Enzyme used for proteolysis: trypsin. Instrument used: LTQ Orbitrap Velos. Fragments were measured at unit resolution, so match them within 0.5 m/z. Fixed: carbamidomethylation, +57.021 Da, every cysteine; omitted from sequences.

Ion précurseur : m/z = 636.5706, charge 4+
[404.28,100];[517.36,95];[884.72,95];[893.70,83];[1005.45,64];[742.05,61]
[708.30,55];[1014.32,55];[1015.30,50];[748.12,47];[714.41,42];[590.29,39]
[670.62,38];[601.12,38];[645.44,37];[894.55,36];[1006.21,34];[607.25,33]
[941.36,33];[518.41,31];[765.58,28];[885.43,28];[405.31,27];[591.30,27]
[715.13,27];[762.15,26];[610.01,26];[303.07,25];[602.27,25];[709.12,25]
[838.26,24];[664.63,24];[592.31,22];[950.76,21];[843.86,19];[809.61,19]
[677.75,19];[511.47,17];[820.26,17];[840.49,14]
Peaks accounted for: y3 = 303.07 | y4 = 404.28 | y5 = 517.36 | y6 = 645.44 | b15 2+ = 893.70 | b17 2+ = 1014.32 | b19 3+ = 748.12 | b11-H2O 2+ = 610.01 | b18 3+ or b7-NH3 = 714.41 | y4 isotope = 405.31 | y5 isotope = 518.41
Peptide matches:
1. SKDEAEALYQTKYQ[Deamidated]ELQITAGR | low, 50%
2. SKDEAEALYQ[Deamidated]TKYQELQITAGR | very low, 20%
Neutral mass: 2542.253 Da